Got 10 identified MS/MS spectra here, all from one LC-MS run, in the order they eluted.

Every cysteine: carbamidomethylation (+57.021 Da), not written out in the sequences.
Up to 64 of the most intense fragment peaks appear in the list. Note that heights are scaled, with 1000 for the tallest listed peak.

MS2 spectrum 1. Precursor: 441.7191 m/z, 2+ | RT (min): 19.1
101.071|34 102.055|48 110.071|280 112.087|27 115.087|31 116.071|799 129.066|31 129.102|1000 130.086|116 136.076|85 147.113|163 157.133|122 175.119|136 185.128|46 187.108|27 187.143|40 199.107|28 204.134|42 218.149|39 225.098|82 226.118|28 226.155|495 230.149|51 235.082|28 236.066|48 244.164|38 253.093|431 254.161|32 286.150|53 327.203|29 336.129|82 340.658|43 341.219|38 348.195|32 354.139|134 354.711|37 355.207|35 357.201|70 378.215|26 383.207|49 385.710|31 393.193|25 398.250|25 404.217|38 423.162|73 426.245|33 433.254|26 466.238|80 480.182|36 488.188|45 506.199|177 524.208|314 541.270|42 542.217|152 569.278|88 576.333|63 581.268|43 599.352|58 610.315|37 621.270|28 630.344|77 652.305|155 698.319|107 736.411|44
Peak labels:
imm H: 110.071
y1: 116.071
a2: 225.098
y2-18: 226.155
b2-18: 235.082
y2: 244.164
b2: 253.093
internal TPK: 327.203
b3-18: 336.129
y3: 341.219
b3: 354.139
b4-18: 423.162
b5-18: 524.208
b5: 542.217
b6-18: 621.270
y6: 630.344
Likeliest peptide: DHTSTPKP - 99%
Calculated mass: 881.4243 Da

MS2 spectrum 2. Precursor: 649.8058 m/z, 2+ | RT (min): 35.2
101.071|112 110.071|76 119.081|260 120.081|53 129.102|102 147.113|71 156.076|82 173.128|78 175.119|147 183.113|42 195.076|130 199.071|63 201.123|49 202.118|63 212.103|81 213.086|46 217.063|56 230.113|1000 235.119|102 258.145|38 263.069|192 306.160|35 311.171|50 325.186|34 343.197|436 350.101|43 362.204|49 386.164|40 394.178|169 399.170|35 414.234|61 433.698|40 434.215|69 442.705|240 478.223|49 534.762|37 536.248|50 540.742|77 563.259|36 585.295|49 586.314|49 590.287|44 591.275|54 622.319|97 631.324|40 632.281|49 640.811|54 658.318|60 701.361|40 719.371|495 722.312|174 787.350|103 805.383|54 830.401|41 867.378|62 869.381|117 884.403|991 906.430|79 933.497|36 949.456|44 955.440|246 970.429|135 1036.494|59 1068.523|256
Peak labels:
imm Q: 101.071
imm F: 120.081
y1-18: 129.102
y1: 147.113
a2: 173.128
b2-18: 183.113
b2: 201.123
y2-17: 258.145
b3-18: 311.171
y4: 536.248
y9-18^2: 540.742
y6-64: 658.318
y6: 722.312
y7-64: 805.383
y7: 869.381
y8-64: 906.430
y8: 970.429
Likeliest peptide: VTQTFGENM[Oxidation]QK - 90%
Calculated mass: 1297.5973 Da
Likely interfering peptide: TQLAPHSEQMR/2 at m/z 649.32, with y1 175.119, b2 230.113, y2 306.160, b3 343.197, b4 414.234, y3 434.215, y4 563.259, y6 787.350, y7 884.403, y8 955.440, y9 1068.523

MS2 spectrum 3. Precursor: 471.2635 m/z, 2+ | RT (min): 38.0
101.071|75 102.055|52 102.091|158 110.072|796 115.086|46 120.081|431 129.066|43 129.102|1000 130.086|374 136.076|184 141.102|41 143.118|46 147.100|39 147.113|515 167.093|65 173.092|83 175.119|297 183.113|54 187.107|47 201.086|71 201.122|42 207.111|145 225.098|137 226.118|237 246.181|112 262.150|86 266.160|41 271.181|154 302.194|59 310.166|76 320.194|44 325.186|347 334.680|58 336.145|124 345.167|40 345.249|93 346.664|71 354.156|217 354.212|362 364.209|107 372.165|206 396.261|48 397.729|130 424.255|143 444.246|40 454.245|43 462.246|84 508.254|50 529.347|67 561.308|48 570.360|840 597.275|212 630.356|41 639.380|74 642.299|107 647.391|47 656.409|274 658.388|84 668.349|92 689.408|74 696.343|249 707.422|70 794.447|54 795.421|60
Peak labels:
imm Q: 101.071
imm H: 110.072
imm F: 120.081
y1-18: 129.102
y1-17: 130.086
y1: 147.113
a2: 207.111
internal SH: 225.098
internal PQ: 226.118
y2: 246.181
internal PQV: 325.186
y3: 345.249
b3-18: 354.156
y6^2: 354.212
b3: 372.165
y7^2: 397.729
internal PQVV: 424.255
internal HPQV: 462.246
y5: 570.360
b5: 597.275
a6: 668.349
b6: 696.343
y6: 707.422
y7: 794.447
b7: 795.421
Likeliest peptide: FSHPQVVK - 99%
Calculated mass: 940.5131 Da

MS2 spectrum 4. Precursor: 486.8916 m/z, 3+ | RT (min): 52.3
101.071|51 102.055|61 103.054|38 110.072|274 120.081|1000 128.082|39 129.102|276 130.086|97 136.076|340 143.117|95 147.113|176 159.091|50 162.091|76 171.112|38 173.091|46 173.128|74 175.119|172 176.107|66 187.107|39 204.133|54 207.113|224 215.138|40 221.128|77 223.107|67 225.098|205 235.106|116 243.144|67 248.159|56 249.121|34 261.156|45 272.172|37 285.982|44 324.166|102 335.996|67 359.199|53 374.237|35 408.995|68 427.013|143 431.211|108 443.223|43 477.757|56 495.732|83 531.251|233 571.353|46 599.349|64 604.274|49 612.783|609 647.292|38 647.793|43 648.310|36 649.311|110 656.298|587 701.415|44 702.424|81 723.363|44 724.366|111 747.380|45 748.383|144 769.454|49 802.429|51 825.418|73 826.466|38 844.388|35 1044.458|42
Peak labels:
imm E: 102.055
imm F: 120.081
imm Y: 136.076
y1: 175.119
a2: 207.113
b2: 235.106
y7^2: 431.211
y8^2: 495.732
y9^2: 531.251
y10-17^2: 604.274
y10^2: 612.783
y11-18^2: 647.292
y11-18^2+i: 647.793
y11^2: 656.298
y7-17: 844.388
y9-17: 1044.458
Likeliest peptide: FSYAEAERESNR - 99%
Calculated mass: 1457.6535 Da

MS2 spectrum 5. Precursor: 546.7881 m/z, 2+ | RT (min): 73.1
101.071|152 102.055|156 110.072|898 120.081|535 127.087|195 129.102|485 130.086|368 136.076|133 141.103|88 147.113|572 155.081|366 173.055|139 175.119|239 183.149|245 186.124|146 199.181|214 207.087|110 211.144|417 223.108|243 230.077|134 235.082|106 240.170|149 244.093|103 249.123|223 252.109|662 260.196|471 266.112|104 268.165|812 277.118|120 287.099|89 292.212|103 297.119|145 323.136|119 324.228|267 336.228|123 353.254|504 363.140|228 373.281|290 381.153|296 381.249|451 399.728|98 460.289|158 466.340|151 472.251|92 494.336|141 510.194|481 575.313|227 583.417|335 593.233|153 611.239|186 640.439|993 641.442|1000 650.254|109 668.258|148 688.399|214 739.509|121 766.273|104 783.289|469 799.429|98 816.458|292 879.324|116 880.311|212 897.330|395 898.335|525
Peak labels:
imm Q: 101.071
imm E: 102.055
imm F: 120.081
y1: 175.119
a2: 249.123
b2: 277.118
y7-18^2: 399.728
y4: 460.289
y5: 575.313
y6: 688.399
y7-17: 799.429
y7: 816.458
Likeliest peptide: FEQLDTAIR - 90%
Calculated mass: 1091.5611 Da
Likely interfering peptide: HNEETGDNVGPLIIK/3 at m/z 545.95, with y1 147.113, b2 252.109, y2 260.196, y3 373.281, b3 381.153, b4 510.194, y5 583.417, b5 611.239, y6 640.439, b6 668.258, y7 739.509, b7 783.289, b8 897.330

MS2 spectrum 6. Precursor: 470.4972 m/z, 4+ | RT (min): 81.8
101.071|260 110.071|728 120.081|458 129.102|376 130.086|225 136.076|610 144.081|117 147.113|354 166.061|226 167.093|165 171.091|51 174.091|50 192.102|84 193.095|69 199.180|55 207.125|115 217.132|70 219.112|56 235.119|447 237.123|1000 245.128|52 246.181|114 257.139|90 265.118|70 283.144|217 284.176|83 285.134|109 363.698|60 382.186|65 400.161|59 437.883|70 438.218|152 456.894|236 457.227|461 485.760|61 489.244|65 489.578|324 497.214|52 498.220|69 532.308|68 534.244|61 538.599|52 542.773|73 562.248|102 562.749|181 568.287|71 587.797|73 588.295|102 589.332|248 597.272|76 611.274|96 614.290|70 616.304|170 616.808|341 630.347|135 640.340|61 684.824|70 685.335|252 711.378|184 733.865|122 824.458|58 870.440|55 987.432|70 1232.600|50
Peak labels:
imm Q: 101.071
imm H: 110.071
y1-18: 129.102
y1-17: 130.086
y1: 147.113
y10-17^2: 568.287
b5: 614.290
y5: 640.340
y6: 711.378
y7: 824.458
Likeliest peptide: DNKQQLQEALAQDLHK - 90%
Calculated mass: 1877.9595 Da

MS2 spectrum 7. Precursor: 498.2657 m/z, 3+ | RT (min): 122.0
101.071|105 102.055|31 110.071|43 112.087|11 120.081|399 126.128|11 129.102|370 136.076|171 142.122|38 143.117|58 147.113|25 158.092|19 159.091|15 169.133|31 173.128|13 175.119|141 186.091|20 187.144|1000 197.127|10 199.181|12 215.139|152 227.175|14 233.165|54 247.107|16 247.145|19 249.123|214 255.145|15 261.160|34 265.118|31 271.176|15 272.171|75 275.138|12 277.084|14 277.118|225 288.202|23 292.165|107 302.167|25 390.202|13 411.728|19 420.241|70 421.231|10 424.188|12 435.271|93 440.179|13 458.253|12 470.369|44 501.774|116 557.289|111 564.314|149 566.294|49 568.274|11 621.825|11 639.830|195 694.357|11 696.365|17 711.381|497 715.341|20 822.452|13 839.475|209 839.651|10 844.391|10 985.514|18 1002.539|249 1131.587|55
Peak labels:
imm E: 102.055
imm R-17: 112.087
imm F: 120.081
imm Y: 136.076
y1-17: 158.092
y1: 175.119
a2: 187.144
b2-18: 197.127
b2: 215.139
internal LF-28: 233.165
internal FE-28: 249.123
internal LF: 261.160
y2-17: 271.176
internal FE: 277.118
y2: 288.202
internal YK: 292.165
internal LFE: 390.202
y6-17^2: 411.728
y6^2: 420.241
internal FEF: 424.188
y3: 435.271
internal FEY: 440.179
y7^2: 501.774
y8-18^2: 557.289
y4: 564.314
y8^2: 566.294
internal FEYK: 568.274
y9^2: 639.830
y5-17: 694.357
y10^2: 696.365
y5: 711.381
y6-17: 822.452
y6: 839.475
y7-17: 985.514
y7: 1002.539
y8: 1131.587
Likeliest peptide: TLFEYKFEFLR - 99%
Calculated mass: 1491.7762 Da

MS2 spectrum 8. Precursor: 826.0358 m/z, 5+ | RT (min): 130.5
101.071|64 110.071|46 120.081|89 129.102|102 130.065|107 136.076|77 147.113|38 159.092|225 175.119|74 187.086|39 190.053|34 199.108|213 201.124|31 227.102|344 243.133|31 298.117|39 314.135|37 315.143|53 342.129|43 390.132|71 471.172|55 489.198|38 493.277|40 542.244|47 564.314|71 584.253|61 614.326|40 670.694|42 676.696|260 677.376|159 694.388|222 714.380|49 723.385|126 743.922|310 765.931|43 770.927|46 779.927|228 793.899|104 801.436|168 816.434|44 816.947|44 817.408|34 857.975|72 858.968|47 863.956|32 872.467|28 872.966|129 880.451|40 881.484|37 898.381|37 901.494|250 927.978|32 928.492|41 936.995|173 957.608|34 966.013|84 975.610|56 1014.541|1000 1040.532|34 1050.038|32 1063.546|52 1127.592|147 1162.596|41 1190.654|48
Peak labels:
imm Q: 101.071
imm H: 110.071
imm F: 120.081
imm W: 159.092
y1: 175.119
internal PE-28: 199.108
internal SL: 201.124
internal PE: 227.102
b2: 243.133
internal PES: 314.135
internal WQ: 315.143
internal PED: 342.129
internal PEDE: 471.172
b4: 493.277
internal PESLD: 542.244
b5: 564.314
internal PEDEI: 584.253
y18^3: 676.696
y12^2: 694.388
b13-18^2: 714.380
b13^2: 723.385
y13^2: 743.922
b14-18^2: 770.927
b14^2: 779.927
y14^2: 801.436
y15^2: 857.975
b15-18^2: 863.956
b15^2: 872.966
y16^2: 901.494
b16^2: 936.995
y17^2: 966.013
y18^2: 1014.541
b18^2: 1050.038
y20^2: 1127.592
Likeliest peptide: EILHAIGKIPEDEIWQPEPESLDVPARPITSTFLER - 90%
Calculated mass: 4125.1423 Da

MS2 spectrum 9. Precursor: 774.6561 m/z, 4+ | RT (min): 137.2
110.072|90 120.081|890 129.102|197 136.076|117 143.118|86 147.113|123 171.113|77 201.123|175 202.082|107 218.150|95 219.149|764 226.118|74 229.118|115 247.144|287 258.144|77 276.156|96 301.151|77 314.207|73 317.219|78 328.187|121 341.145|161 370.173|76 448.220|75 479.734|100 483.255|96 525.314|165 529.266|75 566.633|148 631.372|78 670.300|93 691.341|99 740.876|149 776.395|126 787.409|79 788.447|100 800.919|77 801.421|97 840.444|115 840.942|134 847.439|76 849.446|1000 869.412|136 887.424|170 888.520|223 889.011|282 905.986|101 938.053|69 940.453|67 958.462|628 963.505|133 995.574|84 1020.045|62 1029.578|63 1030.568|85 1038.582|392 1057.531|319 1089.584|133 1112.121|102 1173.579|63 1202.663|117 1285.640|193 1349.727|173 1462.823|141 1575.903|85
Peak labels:
imm H: 110.072
imm F: 120.081
y1-18: 129.102
internal AV-28: 143.118
y1: 147.113
internal AV: 171.113
y2-17: 201.123
y2: 218.150
internal PGA: 226.118
internal ID: 229.118
y3: 317.219
internal VID: 328.187
internal PGAD: 341.145
b9^2: 479.734
y5: 525.314
b10^2: 529.266
y16^3: 566.633
y7: 787.409
y15^2: 800.919
y15^2+i: 801.421
y16-18^2: 840.444
y16-18^2+i: 840.942
y16^2: 849.446
b8-18: 869.412
b8: 887.424
y17^2: 905.986
b9-18: 940.453
b9: 958.462
y18^2: 963.505
y19^2: 1020.045
b10: 1057.531
b12: 1285.640
Likeliest peptide: SVTHFDSLAVIDIPGADTLDKLFDHAVAK - 90%
Calculated mass: 3094.5975 Da
Likely interfering peptide: VFSNVSIILFLNKTDLLEEK/3 at m/z 774.77, with b2 247.144, y2 276.156, b4 448.220, y7 847.439, y9 1089.584, y10 1202.663, y11 1349.727, y12 1462.823, y13 1575.903

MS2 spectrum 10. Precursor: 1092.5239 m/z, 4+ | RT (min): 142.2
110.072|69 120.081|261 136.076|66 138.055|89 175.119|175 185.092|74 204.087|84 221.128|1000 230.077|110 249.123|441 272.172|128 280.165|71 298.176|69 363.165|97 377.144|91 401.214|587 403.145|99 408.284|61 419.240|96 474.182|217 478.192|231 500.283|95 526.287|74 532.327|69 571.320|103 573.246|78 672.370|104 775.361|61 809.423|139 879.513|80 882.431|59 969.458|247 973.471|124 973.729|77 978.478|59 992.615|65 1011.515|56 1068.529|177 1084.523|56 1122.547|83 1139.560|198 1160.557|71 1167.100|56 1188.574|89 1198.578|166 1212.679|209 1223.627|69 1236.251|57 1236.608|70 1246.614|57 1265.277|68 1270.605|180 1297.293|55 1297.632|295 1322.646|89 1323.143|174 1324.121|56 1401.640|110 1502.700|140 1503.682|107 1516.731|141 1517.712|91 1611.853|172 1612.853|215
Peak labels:
imm H: 110.072
imm F: 120.081
y1: 175.119
internal PS: 185.092
a2: 221.128
internal ND: 230.077
b2: 249.123
internal PSL-18: 280.165
internal PSL: 298.176
b3: 363.165
internal FND: 377.144
y3: 401.214
b4: 478.192
y4: 500.283
internal PSLLD: 526.287
y5: 571.320
y6: 672.370
b7: 775.361
y7: 809.423
y8: 969.458
y9: 1068.529
y10-17: 1122.547
y10: 1139.560
y30^3: 1160.557
y11: 1270.605
y34^3: 1297.293
y23^2: 1322.646
y23^2+i: 1323.143
y12: 1401.640
y13: 1502.700
Likeliest peptide: TFNDPSLLDNLQNNHPTAPIICEFLTMMAVCHTAVPER - 90%
Calculated mass: 4366.0643 Da

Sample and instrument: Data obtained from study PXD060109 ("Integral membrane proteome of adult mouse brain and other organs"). Biological source: Mus musculus. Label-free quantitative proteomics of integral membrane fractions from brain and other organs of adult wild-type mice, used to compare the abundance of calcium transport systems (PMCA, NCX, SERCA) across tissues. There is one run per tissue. Experimental condition: genotype: wild type; material: lung; extract: integral membrane fraction (carbonate-extracted); time: adult. Peptides were produced with trypsin as the protease.